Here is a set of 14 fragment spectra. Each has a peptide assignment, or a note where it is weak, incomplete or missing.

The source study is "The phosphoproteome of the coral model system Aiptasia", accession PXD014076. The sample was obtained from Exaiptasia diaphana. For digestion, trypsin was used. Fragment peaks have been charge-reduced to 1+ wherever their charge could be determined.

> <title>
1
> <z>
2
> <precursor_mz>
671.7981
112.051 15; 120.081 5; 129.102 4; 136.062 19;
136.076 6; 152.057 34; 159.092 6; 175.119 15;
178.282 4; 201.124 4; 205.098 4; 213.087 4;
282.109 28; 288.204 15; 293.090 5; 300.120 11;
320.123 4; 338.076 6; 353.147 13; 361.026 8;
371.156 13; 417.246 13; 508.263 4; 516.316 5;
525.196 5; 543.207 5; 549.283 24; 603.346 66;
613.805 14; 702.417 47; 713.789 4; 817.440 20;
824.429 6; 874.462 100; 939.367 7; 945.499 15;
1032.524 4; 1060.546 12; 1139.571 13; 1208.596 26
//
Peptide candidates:
#1 [Acetyl]-S[Phospho]TSAGDVSVEIR 0.60
#2 [Acetyl]-ST[Phospho]SAGDVSVEIR 0.30
#3 [Acetyl]-STS[Phospho]AGDVSVEIR 0.10
Organism: Exaiptasia diaphana
Neutral mass: 1341.582 Da
Interpreted peaks (top candidate): y1 (175.119); y2 (288.204); y3 (417.246); y4 (516.316); y5 (603.346); y6 (702.417); y7 (817.440); y8 (874.462); y9 (945.499); y10 (1032.524); b2-H3PO4 (213.087); b3-H3PO4 (300.120); b4-H3PO4 (371.156); b6-H3PO4 (543.207)

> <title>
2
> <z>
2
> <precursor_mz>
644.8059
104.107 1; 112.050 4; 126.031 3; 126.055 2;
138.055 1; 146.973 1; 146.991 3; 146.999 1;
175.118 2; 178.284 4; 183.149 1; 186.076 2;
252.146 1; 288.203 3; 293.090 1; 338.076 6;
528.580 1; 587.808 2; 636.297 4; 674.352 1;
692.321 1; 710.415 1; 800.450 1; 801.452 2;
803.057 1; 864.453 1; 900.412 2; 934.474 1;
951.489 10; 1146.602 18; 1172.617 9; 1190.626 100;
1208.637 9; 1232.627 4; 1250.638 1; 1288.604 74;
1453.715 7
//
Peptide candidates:
#1 RT[Phospho]SFSNEVLR 0.80
#2 RTS[Phospho]FSNEVLR 0.10
Organism: Exaiptasia diaphana
Neutral mass: 1287.597 Da
Interpreted peaks (top candidate): y1 (175.118); y2 (288.203); y7 (864.453); y8 (951.489); y8-NH3 (934.474); precursor-NH3^2 (636.297); precursor (1288.604)

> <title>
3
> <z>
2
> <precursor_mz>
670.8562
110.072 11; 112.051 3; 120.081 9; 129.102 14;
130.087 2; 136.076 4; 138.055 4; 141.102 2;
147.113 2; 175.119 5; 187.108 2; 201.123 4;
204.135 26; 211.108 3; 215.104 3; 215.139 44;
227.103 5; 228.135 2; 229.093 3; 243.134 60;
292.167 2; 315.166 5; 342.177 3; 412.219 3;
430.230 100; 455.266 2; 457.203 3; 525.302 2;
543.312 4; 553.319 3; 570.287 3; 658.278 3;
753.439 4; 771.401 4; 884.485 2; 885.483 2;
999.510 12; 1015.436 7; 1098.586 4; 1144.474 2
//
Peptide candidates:
#1 IEVDLNNIPEGK 0.99
Cleavages seen: 8 of 11
Organism: Exaiptasia diaphana
Neutral mass: 1339.698 Da
Order not fixed by the main ion series: I1-E2, P9-E10
Interpreted peaks: y1 (147.113); y2 (204.135); y4 (430.230); y5 (543.312); y7 (771.401); y8 (884.485); y9 (999.510); y10 (1098.586); b2 (243.134); y1-H2O (129.102); y1-NH3 (130.087); y2-NH3 (187.108); y3-H2O (315.166); y4-H2O (412.219); y5-H2O (525.302); a2 (215.139); internal VD (215.104); internal PE (227.103); internal LN (228.135); internal NN (229.093); internal LNN (342.177); internal DLNN (457.203); y8 iso1 (885.483)

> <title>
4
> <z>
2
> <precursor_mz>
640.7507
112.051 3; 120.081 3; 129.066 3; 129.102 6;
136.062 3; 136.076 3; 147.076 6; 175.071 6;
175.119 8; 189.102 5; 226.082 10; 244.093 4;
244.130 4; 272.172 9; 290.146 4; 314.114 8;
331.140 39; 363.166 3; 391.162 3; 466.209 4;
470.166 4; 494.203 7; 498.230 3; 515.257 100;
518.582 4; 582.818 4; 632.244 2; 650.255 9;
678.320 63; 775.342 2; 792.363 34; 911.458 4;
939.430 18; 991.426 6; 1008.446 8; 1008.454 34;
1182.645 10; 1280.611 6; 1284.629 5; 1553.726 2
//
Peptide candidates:
#1 SSS[Phospho]FNYPQDR 0.98
Cleavages seen: 7 of 9
Organism: Exaiptasia diaphana
Neutral mass: 1279.487 Da
Order not fixed by the main ion series: P7-Q8
Interpreted peaks: y1 (175.119); y2 (290.146); y4 (515.257); y5 (678.320); y6 (792.363); y7 (939.430); b2 (175.071); y4-NH3 (498.230); y6-NH3 (775.342); y8-H3PO4 (1008.454); b3-H3PO4 (244.093); b4-H3PO4 (391.162); a2 (147.076); Imm-F (120.081); Imm-Y (136.076)

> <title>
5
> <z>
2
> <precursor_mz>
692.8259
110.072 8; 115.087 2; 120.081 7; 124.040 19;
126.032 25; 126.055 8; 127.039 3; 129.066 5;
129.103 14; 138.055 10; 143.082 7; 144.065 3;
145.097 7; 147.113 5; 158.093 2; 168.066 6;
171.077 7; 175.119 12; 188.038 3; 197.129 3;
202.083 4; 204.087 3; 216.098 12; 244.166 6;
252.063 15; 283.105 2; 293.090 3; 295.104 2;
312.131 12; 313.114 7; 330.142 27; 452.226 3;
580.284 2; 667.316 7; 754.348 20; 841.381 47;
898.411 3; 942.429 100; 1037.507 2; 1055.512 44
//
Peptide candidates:
#1 NSQITSSSQYNR 0.99
Cleavages seen: 9 of 11
Organism: Exaiptasia diaphana
Neutral mass: 1383.637 Da
Order not fixed by the main ion series: N1-S2, Y10-N11
Interpreted peaks: y1 (175.119); y3 (452.226); y4 (580.284); y5 (667.316); y6 (754.348); y7 (841.381); y8 (942.429); y9 (1055.512); b2 (202.083); b3 (330.142); y1-NH3 (158.093); y9-H2O (1037.507); b3-H2O (312.131); b3-NH3 (313.114); internal SQ (216.098)

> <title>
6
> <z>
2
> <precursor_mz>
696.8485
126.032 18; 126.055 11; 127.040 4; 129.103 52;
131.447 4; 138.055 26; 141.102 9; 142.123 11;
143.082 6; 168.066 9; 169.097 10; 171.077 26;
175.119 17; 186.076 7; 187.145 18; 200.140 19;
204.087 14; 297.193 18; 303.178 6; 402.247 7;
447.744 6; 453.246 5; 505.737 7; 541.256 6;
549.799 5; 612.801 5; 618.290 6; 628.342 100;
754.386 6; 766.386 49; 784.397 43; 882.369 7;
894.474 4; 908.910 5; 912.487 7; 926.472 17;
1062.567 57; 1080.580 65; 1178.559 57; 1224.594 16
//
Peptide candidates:
#1 ITPAKSS[Phospho]PEVQR 0.75
#2 ITPAKS[Phospho]SPEVQR 0.20
Organism: Exaiptasia diaphana
Neutral mass: 1391.682 Da
Interpreted peaks (top candidate): y1 (175.119); y2 (303.178); y3 (402.247); y5 (628.342); y7 (882.369); y8^2 (505.737); y9^2 (541.256); y10 (1178.559); y7-H3PO4 (784.397); y8-H3PO4 (912.487); y10-H3PO4 (1080.580); a2 (187.145); internal PA-CO (141.102); internal PA (169.097); internal AK (200.140); internal PAK (297.193)

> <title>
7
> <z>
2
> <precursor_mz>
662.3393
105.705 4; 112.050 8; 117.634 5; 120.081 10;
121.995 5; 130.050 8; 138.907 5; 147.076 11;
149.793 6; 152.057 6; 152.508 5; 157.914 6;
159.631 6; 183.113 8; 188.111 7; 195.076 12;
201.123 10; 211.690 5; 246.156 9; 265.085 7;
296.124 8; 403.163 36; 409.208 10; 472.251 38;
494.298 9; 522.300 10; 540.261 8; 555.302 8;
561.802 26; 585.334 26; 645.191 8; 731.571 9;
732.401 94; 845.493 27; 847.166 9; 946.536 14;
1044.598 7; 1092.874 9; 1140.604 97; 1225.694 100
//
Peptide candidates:
#1 IS[Phospho]PTLFLPEAR 0.99
Cleavages seen: 7 of 10
Organism: Exaiptasia diaphana
Neutral mass: 1322.664 Da
Order not fixed by the main ion series: I1-S2, P8-E9, A10-R11
Interpreted peaks: y2 (246.156); y4 (472.251); y5 (585.334); y6 (732.401); y7 (845.493); y8 (946.536); y9^2 (522.300); b2-H3PO4 (183.113); b5-H3PO4 (494.298); Imm-F (120.081)

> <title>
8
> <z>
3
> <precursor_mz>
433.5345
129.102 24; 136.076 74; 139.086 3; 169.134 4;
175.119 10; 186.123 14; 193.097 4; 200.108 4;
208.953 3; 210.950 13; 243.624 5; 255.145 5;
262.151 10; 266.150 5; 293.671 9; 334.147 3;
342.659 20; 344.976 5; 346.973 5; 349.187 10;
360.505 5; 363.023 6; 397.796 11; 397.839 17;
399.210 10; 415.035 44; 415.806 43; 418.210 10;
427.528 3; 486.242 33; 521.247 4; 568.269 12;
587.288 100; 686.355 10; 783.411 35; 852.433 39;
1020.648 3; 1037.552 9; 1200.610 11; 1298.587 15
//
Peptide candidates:
#1 YGKS[Phospho]PVTSHSR 0.99
Cleavages seen: 9 of 10
Organism: Exaiptasia diaphana
Neutral mass: 1297.582 Da
Order not fixed by the main ion series: G2-K3
Interpreted peaks: y1 (175.119); y2 (262.151); y3 (399.210); y3^2 (200.108); y4 (486.242); y4^2 (243.624); y5 (587.288); y6 (686.355); y7 (783.411); y10^2 (568.269); b3 (349.187); y8-H3PO4 (852.433); y10-H3PO4 (1037.552); b4-H3PO4 (418.210); a2 (193.097); precursor-H2O^3 (427.528); precursor (1298.587); internal GK (186.123); Imm-Y (136.076)

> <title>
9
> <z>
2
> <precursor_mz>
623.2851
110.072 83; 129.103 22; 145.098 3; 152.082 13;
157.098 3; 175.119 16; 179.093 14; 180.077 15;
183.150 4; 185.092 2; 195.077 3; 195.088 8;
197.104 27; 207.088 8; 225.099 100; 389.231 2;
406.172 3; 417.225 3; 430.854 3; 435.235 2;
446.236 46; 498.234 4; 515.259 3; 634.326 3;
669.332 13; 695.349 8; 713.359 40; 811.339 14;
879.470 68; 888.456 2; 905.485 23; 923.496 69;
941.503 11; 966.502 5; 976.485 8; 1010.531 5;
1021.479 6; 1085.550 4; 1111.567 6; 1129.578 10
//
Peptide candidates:
#1 HSPIPTS[Phospho]PSSR 0.95
Cleavages seen: 4 of 10
Neutral mass: 1244.556 Da
Order not fixed by the main ion series: H1-S2, P3-I4, P5-S7, P8-S10
Interpreted peaks: y1 (175.119); y4 (446.236); y7 (811.339); y7^2 (406.172); y9 (1021.479); b2 (225.099); b4 (435.235); y5-H3PO4 (515.259); y7-H3PO4 (713.359); y9-H3PO4 (923.496); y10-H3PO4 (1010.531); b2-H2O (207.088); b4-H2O (417.225); a2 (197.104); internal SP-CO (157.098); internal SP (185.092); Imm-H (110.072)

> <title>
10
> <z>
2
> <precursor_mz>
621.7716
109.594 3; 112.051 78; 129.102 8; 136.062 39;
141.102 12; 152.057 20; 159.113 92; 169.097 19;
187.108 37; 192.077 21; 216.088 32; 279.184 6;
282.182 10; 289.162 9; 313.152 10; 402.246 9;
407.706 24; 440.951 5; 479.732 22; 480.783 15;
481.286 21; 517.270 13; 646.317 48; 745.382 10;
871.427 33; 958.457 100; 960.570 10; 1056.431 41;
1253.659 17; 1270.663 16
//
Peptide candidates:
#1 SVSGS[Phospho]VEDINR 0.98
Cleavages seen: 6 of 10
Organism: Exaiptasia diaphana
Neutral mass: 1241.529 Da
Order not fixed by the main ion series: S1-V2, S3-S5, N10-R11
Interpreted peaks: y2 (289.162); y3 (402.246); y4 (517.270); y5 (646.317); y6 (745.382); y9 (1056.431); b2 (187.108); y7-H3PO4^2 (407.706); y8-H3PO4 (871.427); y9-H3PO4 (958.457); y9-H3PO4^2 (479.732); b2-H2O (169.097); b4-H2O (313.152); a2 (159.113)

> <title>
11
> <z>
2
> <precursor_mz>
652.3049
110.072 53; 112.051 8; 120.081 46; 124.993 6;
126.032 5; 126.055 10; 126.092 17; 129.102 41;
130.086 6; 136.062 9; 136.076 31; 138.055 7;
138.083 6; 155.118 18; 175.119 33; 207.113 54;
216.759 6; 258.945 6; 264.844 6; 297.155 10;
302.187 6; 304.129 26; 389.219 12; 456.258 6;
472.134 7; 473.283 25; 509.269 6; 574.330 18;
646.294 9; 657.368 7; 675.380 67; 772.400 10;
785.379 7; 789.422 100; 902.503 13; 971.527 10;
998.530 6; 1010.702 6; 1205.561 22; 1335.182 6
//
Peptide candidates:
#1 SFS[Phospho]LNTTGQLR 0.75
#2 S[Phospho]FSLNTTGQLR 0.20
Organism: Exaiptasia diaphana
Neutral mass: 1302.595 Da
Interpreted peaks (top candidate): y1 (175.119); y4 (473.283); y5 (574.330); y6 (675.380); y7 (789.422); y8 (902.503); y4-NH3 (456.258); y6-H2O (657.368); y7-NH3 (772.400); y9-H3PO4 (971.527); b3-H3PO4 (304.129); a2 (207.113); Imm-F (120.081)

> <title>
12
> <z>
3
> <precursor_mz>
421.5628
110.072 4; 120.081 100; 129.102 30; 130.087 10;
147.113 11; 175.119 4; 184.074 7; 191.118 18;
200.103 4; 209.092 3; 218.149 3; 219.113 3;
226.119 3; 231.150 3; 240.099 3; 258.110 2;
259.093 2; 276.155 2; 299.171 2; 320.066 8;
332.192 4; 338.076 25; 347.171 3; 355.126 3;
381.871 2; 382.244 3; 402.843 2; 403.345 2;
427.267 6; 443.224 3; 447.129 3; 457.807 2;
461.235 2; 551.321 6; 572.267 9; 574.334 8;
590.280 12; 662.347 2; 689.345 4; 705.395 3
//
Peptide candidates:
#1 KVQAFVEENAK 0.99
Cleavages seen: 7 of 10
Neutral mass: 1261.667 Da
Order not fixed by the main ion series: K1-A4
Interpreted peaks: y1 (147.113); y2 (218.149); y3 (332.192); y4 (461.235); y5 (590.280); y6 (689.345); b4 (427.267); b5 (574.334); y1-H2O (129.102); y1-NH3 (130.087); y4-H2O (443.224); y5-H2O (572.267); internal AF-CO (191.118); internal QA (200.103); internal AF (219.113); internal EE (259.093); internal VQA (299.171); internal QAF (347.171); Imm-F (120.081)

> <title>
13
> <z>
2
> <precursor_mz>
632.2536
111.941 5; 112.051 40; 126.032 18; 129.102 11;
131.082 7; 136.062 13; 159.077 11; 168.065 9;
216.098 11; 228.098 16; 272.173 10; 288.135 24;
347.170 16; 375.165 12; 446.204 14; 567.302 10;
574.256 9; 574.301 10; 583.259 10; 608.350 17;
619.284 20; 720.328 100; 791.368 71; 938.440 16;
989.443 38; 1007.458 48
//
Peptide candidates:
#1 SAS[Phospho]FATNSENR 0.98
Cleavages seen: 5 of 10
Organism: Exaiptasia diaphana
Neutral mass: 1262.493 Da
Order not fixed by the main ion series: S1-A2, N7-R11
Interpreted peaks: y5 (619.284); y6 (720.328); y7 (791.368); y8 (938.440); b2 (159.077); y9-H3PO4 (1007.458); b3-H3PO4 (228.098); b4-H3PO4 (375.165); b5-H3PO4 (446.204); a2 (131.082); precursor-H3PO4^2 (583.259); internal TN (216.098)

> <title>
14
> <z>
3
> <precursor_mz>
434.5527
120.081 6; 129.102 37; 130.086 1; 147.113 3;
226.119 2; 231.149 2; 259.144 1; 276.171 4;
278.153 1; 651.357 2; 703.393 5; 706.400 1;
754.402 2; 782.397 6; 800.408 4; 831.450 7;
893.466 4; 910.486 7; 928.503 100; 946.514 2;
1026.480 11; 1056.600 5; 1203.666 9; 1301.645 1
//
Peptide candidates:
#1 FKPQS[Phospho]RLSMK 0.60
#2 FKPQSRLS[Phospho]MK 0.35
Organism: Exaiptasia diaphana
Neutral mass: 1300.636 Da
Interpreted peaks (top candidate): y1 (147.113); y2 (278.153); y8 (1026.480); b2 (276.171); y1-H2O (129.102); y1-NH3 (130.086); y6-H3PO4 (703.393); y7-H3PO4 (831.450); y8-H3PO4 (928.503); y9-H3PO4 (1056.600); b2-NH3 (259.144); precursor (1301.645); internal PQ (226.119); Imm-F (120.081)